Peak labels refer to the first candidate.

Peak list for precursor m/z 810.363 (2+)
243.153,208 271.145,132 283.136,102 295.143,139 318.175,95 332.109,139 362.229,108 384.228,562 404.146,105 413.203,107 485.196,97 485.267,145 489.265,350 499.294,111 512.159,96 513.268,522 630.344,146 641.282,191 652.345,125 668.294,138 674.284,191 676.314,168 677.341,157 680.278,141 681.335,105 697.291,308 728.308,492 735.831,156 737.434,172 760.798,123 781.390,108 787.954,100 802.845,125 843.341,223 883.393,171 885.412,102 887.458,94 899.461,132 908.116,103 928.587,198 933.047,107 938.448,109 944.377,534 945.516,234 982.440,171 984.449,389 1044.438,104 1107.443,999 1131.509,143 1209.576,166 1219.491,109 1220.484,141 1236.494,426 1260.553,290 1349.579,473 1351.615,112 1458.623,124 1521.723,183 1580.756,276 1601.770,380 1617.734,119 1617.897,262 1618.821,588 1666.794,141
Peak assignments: 641.282 is y5; 728.308 is y6 +S; 843.341 is y7 +D; 944.377 is y8 +T; 1107.443 is y9 +Y; 1236.494 is y10 +E; 1349.579 is y11 +L; 271.145 is b2 +[+26.0157]-ML; 384.228 is b3 +L; 513.268 is b4 +E; 243.153 is a2
Best hit: [+26.0157]-MLLEYTDSSYDEK (strong, 85%)
PTMs: an acetaldehyde adduct on the N-terminus
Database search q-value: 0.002
Protein match: Glutathione S-transferase Mu 1 (Gstm1, P10649)
Residues: 19-31

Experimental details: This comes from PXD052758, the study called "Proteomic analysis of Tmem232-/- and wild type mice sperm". Species of origin: Mus musculus. Sample conditions: material: sperm from caudal epididymis; time: 8 weeks old; multiplexed genotypes: Tmem232 knockout and wild type. Digested with trypsin. Recorded on timsTOF Pro. Fragment peaks have been charge-reduced to 1+ wherever their charge could be determined.